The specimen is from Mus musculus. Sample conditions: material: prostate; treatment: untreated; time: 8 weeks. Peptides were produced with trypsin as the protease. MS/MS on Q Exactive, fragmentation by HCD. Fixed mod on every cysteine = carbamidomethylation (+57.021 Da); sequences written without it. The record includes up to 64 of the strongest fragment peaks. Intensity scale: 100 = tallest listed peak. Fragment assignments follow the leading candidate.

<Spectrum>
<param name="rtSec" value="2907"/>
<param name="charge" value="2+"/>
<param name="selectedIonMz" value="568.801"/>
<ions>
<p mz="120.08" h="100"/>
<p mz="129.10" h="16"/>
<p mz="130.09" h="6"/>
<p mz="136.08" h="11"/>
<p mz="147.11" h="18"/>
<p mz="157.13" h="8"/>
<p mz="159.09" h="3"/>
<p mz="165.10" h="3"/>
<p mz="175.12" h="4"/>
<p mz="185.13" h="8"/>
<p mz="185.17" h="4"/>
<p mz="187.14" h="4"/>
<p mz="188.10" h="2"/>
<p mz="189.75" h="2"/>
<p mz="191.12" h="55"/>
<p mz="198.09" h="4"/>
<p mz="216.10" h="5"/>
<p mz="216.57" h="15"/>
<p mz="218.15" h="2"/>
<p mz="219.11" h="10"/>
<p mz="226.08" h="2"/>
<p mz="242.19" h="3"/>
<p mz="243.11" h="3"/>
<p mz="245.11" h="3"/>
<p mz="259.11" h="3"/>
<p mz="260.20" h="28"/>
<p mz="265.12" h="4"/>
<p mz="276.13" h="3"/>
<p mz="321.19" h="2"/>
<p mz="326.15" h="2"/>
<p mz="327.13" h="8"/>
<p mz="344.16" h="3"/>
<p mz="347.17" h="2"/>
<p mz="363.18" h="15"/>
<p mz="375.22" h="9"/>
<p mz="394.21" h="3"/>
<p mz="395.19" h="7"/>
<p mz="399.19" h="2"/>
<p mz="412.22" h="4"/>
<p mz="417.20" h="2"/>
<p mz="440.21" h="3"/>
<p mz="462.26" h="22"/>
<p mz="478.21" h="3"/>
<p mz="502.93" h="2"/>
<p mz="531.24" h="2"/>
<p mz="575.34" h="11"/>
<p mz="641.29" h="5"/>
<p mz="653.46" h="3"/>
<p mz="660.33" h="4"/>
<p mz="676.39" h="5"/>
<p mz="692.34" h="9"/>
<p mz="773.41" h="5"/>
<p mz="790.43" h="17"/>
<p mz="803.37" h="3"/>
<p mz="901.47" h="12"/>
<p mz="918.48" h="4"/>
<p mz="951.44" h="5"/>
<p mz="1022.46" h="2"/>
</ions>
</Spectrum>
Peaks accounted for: y1 = 147.11, y2 = 260.20, y3 = 375.22, y4 = 462.26, y5 = 575.34, y6 = 676.39, y7 = 790.43, y8 = 918.48, b2 = 219.11, b3 = 347.17, y1-H2O = 129.10, y1-NH3 = 130.09, y2-H2O = 242.19, y7-NH3 = 773.41, y8-NH3 = 901.47, a2 = 191.12, int. NT-CO = 188.10, int. NT-H2O = 198.09, int. NT = 216.10, int. QN = 243.11, int. FQ = 276.13, int. QNT-H2O = 326.15, int. QNT = 344.16, int. TLSD = 417.20, F immonium = 120.08
ID: AFQNTLSDLK
Probability: 99%
Precursor neutral mass: 1135.587 Da; Residues whose order the peaks leave open: A1-F2